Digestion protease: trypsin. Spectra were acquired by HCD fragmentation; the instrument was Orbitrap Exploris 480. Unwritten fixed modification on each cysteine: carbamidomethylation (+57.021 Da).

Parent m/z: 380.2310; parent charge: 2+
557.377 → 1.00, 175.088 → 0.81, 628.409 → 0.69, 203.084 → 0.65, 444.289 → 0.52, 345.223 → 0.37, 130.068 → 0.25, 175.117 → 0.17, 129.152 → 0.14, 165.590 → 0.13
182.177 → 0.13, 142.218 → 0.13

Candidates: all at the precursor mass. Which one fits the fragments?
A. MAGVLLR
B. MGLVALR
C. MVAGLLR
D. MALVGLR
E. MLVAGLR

D
Ion matches (b and y): 4 for A, 2 for B, 2 for C, 6 for D and 3 for E.

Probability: 0.99
Matched peaks: 557.38 y5, 175.09 a2, 628.41 y6, 203.08 b2, 444.29 y4, 345.22 y3, 175.12 y1